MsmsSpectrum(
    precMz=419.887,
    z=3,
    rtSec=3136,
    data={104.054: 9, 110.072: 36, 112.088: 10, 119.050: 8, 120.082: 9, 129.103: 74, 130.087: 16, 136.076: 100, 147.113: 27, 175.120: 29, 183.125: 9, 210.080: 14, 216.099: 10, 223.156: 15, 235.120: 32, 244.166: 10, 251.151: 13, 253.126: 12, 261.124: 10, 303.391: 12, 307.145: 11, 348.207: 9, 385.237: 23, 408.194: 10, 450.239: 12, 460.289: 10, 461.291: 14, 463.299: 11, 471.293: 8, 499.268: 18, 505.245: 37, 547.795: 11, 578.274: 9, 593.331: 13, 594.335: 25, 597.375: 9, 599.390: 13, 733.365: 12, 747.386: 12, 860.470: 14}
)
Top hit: YPHINKPTC(cam)K [99%]
Mods: carbamidomethylation on C9; Molecular formula: C56H88N16O15S; Monoisotopic mass: 1256.6336 Da; Bonds covered: 8 of 9; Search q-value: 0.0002; Source protein: SD01848p (CPT2, Q8MQY1); Observed mass: 1256.639 Da
Ion assignments: 110.072: imm(H), 129.103: y1-H2O, 130.087: y1-NH3, 136.076: imm(Y), 147.113: y1, 223.156: int HI-CO, 235.120: int PH, 251.151: int HI, 253.126: y4²⁺, 261.124: b2, 307.145: y2, 348.207: int PHI, 408.194: y3, 499.268: y8²⁺, 505.245: y4, 547.795: y9²⁺, 747.386: y6, 860.470: y7

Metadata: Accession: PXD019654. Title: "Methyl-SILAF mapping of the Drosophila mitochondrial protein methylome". Sample origin: Drosophila melanogaster. Protease used: trypsin. Frag. method: HCD.